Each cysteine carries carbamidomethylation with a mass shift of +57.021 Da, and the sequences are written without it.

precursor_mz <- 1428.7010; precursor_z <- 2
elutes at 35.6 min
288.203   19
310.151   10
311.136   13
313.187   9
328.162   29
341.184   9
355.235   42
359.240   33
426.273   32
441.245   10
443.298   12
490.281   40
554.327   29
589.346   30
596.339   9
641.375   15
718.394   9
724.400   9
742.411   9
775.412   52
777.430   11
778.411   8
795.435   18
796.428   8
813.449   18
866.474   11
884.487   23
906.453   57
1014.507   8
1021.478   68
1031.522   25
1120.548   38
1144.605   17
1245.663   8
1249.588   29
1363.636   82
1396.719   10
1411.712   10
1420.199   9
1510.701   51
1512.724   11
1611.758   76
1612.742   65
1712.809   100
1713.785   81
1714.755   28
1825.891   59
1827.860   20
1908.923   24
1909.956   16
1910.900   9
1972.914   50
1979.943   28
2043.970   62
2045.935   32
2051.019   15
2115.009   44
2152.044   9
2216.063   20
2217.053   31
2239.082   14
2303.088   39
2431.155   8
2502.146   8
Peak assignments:
y2: 288.203
internal-IQA: 313.187
internal-QAQ: 328.162
b3: 355.235
y3: 359.240
b4: 426.273
internal-IQAQ: 441.245
y4: 490.281
b5: 554.327
y5: 589.346
y6: 718.394
b7-H2O: 724.400
b7: 742.411
y7: 775.412
b8-H2O: 795.435
b8-NH3: 796.428
b8: 813.449
b9-H2O: 866.474
b9: 884.487
y8: 906.453
b10-NH3: 1014.507
y9: 1021.478
b10: 1031.522
y10: 1120.548
b11: 1144.605
b12: 1245.663
y11: 1249.588
y12: 1363.636
precursor-NH3^2+: 1420.199
y13: 1510.701
y14: 1611.758
y15: 1712.809
y16: 1825.891
y17-CH4SO: 1908.923
y17: 1972.914
y18: 2043.970
y19: 2115.009
y20-CH4SO: 2152.044
y20: 2216.063
y20 isotope: 2217.053
y21-CH4SO: 2239.082
y21: 2303.088
y22: 2431.155
y23: 2502.146
Top candidate: LIQAQSTAAM[+15.9949]LTTFNEVDMGEVMALR
Confidence: high
Monoisotopic mass: 2855.3867 Da
Share of listed intensity explained: 77%
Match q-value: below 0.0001
Neutral mass: 2855.387 Da
Residues whose order the peaks leave open: L1-Q3, L25-R26

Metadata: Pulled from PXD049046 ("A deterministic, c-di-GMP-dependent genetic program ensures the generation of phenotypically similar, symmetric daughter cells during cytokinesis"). This one is from Myxococcus xanthus. Recorded for this sample: material: cells; treatment: biotin 100 µM and cephalexin 35 µg/ml; time: 4 h; medium: 1% CTT liquid medium; extract: streptavidin enrichment of biotinylated proteins, on-bead tryptic digest. Proteins were proteolysed with trypsin. These are HCD spectra acquired on Orbitrap Exploris 480.